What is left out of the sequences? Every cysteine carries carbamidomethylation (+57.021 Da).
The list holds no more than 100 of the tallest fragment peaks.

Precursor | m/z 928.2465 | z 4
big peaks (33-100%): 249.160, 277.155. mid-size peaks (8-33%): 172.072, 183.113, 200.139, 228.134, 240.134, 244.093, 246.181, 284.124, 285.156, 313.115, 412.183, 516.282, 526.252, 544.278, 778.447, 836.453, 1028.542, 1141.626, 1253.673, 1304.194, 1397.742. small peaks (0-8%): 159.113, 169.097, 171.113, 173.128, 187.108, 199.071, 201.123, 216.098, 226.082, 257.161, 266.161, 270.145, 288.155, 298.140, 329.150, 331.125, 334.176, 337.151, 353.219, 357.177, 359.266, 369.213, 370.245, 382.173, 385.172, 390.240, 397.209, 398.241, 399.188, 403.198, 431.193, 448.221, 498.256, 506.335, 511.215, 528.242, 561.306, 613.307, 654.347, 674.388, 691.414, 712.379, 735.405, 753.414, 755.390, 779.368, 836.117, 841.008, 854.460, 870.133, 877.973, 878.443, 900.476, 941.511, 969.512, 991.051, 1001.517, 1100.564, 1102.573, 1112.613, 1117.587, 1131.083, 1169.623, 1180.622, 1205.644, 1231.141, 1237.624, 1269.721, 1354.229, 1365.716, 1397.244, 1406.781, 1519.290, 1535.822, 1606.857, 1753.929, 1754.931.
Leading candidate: LYIGNLNESVTPADLEKVFAEHKISYSGQFLVK
How sure: very strong, 99%
Modified residues: none
Error: +4.5 ppm
Matched intensity: 75%
Measured neutral mass: 3708.957 Da
Peak annotations:
| m/z | ion |
|---|---|
| 159.113 | int(SV-CO) |
| 169.097 | int(PA) |
| 171.113 | int(IG) |
| 172.072 | int(GN) |
| 173.128 | int(VT-CO) |
| 183.113 | int(VT-H2O) |
| 187.108 | int(SV) |
| 200.139 | int(NL-CO) |
| 201.123 | int(VT) |
| 216.098 | int(NE-CO) |
| 226.082 | int(NE-H2O) |
| 228.134 | int(NL) |
| 244.093 | int(NE) |
| 246.181 | y2 |
| 249.160 | a2 |
| 266.161 | int(HK) |
| 270.145 | int(TPA) |
| 277.155 | b2 |
| 284.124 | int(PAD) |
| 285.156 | int(IGN) |
| 288.155 | int(SVT) |
| 313.115 | int(NES-H2O) |
| 331.125 | int(NES) |
| 334.176 | int(YIG) |
| 357.177 | int(LNE) |
| 359.266 | y3 |
| 369.213 | int(VTPA) |
| 385.172 | int(TPAD) |
| 390.240 | b3 |
| 397.209 | int(PADL) |
| 398.241 | int(IGNL) |
| 448.221 | int(YIGN) |
| 506.335 | y4 |
| 526.252 | int(PADLE) |
| 544.278 | b5-NH3 |
| 561.306 | b5 |
| 654.347 | int(PADLEK) |
| 674.388 | b6 |
| 691.414 | y6 |
| 778.447 | y7 |
| 836.117 | y22+++ |
| 836.453 | y22+++ isotope |
| 941.511 | y8 |
| 991.051 | y17++ |
| 1028.542 | y9 |
| 1141.626 | y10 |
| 1169.623 | y20++ |
| 1253.673 | y22++ |
| 1269.721 | y11 |
| 1304.194 | y23++ |
| 1397.244 | y25++ |
| 1397.742 | y25++ isotope |
| 1406.781 | y12 |
| 1535.822 | y13 |
| 1606.857 | y14 |
| 1753.929 | y15 |
| 1754.931 | y15 isotope |

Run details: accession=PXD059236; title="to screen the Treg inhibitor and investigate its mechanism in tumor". Sample origin: Homo sapiens. The sample: strain: HEK293T expressing RUNX1-Clu-Myc; genotype: overexpression of RUNX1-Clu-Myc; treatment: MG132 then Lanatoside C; dose: MG132 5 µM; time: MG132 1 h, then Lanatoside C 6 h. The protease here was trypsin. Spectra were recorded on Orbitrap Fusion Lumos using HCD fragmentation.